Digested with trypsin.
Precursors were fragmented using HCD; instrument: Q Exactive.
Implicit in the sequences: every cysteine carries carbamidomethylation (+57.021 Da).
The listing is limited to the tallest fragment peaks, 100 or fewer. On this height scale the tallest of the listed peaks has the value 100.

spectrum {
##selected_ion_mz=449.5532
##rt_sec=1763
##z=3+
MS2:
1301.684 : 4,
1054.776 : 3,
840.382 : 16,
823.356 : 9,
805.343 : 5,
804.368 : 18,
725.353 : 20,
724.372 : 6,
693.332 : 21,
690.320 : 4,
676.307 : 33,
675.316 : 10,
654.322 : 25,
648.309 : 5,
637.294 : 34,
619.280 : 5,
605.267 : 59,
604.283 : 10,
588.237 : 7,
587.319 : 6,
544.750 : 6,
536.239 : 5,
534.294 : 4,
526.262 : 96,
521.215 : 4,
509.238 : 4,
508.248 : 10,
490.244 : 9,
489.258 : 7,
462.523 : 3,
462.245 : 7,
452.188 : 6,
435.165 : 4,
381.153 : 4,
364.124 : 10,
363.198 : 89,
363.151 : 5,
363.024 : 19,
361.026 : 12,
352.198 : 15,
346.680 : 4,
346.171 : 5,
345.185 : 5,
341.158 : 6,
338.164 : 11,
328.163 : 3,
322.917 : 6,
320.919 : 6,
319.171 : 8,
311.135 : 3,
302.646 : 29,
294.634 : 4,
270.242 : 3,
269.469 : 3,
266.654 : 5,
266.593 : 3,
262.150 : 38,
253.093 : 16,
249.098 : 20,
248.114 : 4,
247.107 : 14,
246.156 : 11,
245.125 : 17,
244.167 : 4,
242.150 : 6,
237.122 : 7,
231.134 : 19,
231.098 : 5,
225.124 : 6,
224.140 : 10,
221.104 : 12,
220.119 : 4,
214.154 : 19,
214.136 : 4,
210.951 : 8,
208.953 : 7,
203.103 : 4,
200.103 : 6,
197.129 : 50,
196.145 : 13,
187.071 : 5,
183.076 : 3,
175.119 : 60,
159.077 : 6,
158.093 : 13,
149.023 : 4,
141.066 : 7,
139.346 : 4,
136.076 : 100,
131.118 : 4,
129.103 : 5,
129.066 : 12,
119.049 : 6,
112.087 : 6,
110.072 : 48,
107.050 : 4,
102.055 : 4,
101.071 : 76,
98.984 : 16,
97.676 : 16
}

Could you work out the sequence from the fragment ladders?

Precursor m/z 449.5532 at 3+ works out to 1345.638 Da neutral mass.

Start at 19.018 (water plus a proton) and follow the y series from the C-terminus:
y1 175.119: +156.101 = R
y2 262.150: +87.031 = S
y3 363.198: +101.048 = T
y4 526.262: +163.064 = Y
y5 654.322: +128.060 = Q
y6 725.353: +71.031 = A
y7 840.382: +115.029 = D
The last y ion falls 506.26 short of MH+, which corresponds to a stretch that the mass alone does not identify

b series, N-terminal residue first, counted from a proton (1.007):
b2 242.150: +241.143 = maybe L/I + Q; order not shown
b ion 693.332: +451.182 = a stretch that the mass alone does not identify

b 242.150 plus y 840.382 differs from the neutral mass plus two protons by 265.12 = maybe H + Q; order not shown

What the steps support is [241.143 Da][265.12 Da]DAQYTSR; they leave the rest open.

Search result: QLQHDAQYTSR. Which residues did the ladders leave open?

- QL: calculated 241.143, observed 241.143
- QH: calculated 265.117, observed 265.12
Calculated mass 1345.637 Da; observed 1345.638 Da.

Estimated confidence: 99%
Marked peaks: {"y1": 175.119, "y2": 262.150, "y3": 363.198, "y4": 526.262, "y5": 654.322, "y6": 725.353, "y7": 840.382, "b2": 242.150, "b6": 693.332, "y1-NH3": 158.093, "y2-NH3": 245.125, "y3-H2O": 345.185, "y3-NH3": 346.171, "y4-H2O": 508.248, "y4-NH3": 509.238, "y5-NH3": 637.294, "y7-NH3": 823.356, "b2-H2O": 224.140, "b2-NH3": 225.124, "b3-H2O": 352.198, "b4-H2O": 489.258, "b4-NH3": 490.244, "b5-H2O": 604.283, "b5-NH3": 605.267, "b5-H2O++": 302.646, "b6-H2O": 675.316, "b6-NH3": 676.307, "b6-H2O++": 338.164, "b7-NH3": 804.368, "a1": 101.071, "a2": 214.154, "internal-DA-CO": 159.077, "internal-DA": 187.071, "internal-AQ": 200.103, "internal-HD": 253.093, "internal-QHD": 381.153, "internal-QHDA": 452.188, "imm(H)": 110.072, "imm(R-NH3)": 112.087, "imm(Y)": 136.076}